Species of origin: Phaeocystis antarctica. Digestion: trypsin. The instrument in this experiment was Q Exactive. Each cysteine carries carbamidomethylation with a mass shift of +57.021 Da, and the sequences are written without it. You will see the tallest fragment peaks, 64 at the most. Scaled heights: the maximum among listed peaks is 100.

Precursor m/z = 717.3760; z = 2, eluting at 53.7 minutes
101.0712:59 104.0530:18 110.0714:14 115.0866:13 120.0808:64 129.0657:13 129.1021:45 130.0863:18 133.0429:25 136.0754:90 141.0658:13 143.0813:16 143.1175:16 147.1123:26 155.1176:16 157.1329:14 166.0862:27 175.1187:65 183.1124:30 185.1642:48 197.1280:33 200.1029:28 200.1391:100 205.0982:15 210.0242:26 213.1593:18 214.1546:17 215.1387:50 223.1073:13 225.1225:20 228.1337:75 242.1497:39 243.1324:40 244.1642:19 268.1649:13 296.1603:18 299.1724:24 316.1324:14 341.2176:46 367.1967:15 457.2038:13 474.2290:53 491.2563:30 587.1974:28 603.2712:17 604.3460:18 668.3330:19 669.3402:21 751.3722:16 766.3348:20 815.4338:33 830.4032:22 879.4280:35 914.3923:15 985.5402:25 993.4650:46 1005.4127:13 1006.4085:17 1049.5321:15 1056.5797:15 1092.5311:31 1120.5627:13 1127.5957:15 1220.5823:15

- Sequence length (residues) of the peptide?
  It has 14 residues.

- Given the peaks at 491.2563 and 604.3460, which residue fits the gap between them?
  Observed difference: 113.0897. Matching residue: leucine or isoleucine (L/I). Residue mass: 113.0841.

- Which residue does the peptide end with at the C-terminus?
  R, that is, arginine.

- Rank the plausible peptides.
  ELAAGLQM[Oxidation]LGSATR
How sure: almost certain, 99%

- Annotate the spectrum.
  175.1187: y1, 491.2563: y5, 604.3460: y6, 751.3722: y7, 879.4280: y8, 1049.5321: y10, 1120.5627: y11, 243.1324: b2, 830.4032: b8, 474.2290: y5-NH3, 815.4338: y8-CH4SO, 985.5402: y10-CH4SO, 1056.5797: y11-CH4SO, 225.1225: b2-H2O, 296.1603: b3-H2O, 367.1967: b4-H2O, 215.1387: a2, 200.1029: internal AAG, 242.1497: internal AGL, 101.0712: imm Q, 104.0530: imm M

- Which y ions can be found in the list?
  y1, y5, y6, y7, y8, y10 and y11.